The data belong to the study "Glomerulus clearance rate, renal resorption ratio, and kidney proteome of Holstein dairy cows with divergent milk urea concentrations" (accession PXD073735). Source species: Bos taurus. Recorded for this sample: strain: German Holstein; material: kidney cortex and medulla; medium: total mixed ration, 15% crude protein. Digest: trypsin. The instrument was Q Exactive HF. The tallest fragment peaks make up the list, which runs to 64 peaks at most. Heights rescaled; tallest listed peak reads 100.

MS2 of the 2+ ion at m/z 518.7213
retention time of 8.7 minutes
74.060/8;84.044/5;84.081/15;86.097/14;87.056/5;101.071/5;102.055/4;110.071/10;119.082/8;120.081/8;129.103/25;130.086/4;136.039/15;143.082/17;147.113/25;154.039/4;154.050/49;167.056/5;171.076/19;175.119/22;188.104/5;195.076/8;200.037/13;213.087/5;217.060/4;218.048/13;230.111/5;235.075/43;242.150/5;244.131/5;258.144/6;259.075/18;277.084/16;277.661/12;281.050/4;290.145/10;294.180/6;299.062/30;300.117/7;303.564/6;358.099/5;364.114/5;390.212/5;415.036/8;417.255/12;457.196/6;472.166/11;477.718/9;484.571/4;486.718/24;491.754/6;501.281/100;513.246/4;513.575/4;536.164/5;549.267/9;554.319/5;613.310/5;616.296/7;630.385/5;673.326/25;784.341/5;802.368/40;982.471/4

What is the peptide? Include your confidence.
SM[Oxidation]EGDPQTR
Confidence: 99%

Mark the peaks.
175.119 (y1+) | 501.281 (y4+) | 673.326 (y6+) | 802.368 (y7+) | 235.075 (b2+) | 364.114 (b3+) | 536.164 (b5+) | 171.076 (b2-CH4SO+) | 300.117 (b3-CH4SO+) | 472.166 (b5-CH4SO+) | 74.060 (imm(T)) | 84.044 (imm(E-H2O)) | 101.071 (imm(Q)) | 102.055 (imm(E))

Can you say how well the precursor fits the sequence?
The error is -1.0 ppm, given a calculated m/z of 518.7218.